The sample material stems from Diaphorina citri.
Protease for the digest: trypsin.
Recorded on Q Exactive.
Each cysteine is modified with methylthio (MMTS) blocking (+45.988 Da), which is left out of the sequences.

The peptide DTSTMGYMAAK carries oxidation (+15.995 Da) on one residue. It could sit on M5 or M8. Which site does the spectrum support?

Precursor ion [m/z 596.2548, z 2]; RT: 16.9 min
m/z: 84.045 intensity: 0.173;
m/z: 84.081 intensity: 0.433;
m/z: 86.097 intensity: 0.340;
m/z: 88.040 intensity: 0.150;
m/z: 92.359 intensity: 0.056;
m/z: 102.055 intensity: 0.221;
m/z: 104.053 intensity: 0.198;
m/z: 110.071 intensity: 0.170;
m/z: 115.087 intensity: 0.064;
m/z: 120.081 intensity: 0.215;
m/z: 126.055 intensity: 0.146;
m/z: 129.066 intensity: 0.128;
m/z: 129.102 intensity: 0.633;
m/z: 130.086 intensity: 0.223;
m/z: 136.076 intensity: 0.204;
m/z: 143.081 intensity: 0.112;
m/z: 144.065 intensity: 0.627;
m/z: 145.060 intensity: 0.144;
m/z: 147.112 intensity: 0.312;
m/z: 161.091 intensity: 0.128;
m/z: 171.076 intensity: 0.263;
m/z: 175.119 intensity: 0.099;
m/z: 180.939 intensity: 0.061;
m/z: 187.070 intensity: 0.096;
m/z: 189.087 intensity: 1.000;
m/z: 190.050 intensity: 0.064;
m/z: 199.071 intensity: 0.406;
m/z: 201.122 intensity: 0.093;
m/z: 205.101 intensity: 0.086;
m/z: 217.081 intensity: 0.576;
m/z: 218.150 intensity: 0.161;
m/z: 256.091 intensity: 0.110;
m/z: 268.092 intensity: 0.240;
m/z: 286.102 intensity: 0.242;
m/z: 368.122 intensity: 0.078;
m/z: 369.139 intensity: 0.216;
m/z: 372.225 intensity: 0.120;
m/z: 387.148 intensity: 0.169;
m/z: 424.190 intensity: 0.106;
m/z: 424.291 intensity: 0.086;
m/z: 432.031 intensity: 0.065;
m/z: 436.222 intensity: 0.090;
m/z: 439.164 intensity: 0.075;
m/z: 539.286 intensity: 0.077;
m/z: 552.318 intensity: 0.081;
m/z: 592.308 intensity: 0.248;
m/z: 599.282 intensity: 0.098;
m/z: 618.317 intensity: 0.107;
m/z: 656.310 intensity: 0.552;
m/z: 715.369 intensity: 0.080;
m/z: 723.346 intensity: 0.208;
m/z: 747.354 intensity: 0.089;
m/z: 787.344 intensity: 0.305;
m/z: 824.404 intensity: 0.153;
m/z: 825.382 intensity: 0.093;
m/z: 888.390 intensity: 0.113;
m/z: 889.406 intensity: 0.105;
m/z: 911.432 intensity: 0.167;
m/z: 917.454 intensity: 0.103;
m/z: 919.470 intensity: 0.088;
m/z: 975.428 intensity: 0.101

The modification is assigned to M8: DTSTMGYM(+15.99)AAK. Compatible with y4 at 436.222, y5 at 599.282 and y6 at 656.310: M8. Not compatible: M5.

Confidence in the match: 0.99
Explained peaks: 84.081 [immonium K-NH3], 88.040 [a1], 104.053 [immonium M], 115.087 [internal-AA-CO], 129.102 [y1-H2O], 130.086 [y1-NH3], 136.076 [immonium Y], 143.081 [internal-AA], 147.112 [y1], 189.087 [a2], 199.071 [b2-H2O], 201.122 [y2-NH3], 217.081 [b2], 218.150 [y2], 286.102 [b3-H2O], 372.225 [y4-CH4SO], 387.148 [b4-H2O], 436.222 [y4], 439.164 [internal-GYM(+15.99)A], 592.308 [y6-CH4SO], 599.282 [y5], 656.310 [y6], 723.346 [y7-CH4SO], 787.344 [y7], 888.390 [y8], 911.432 [y9-CH4SO], 975.428 [y9]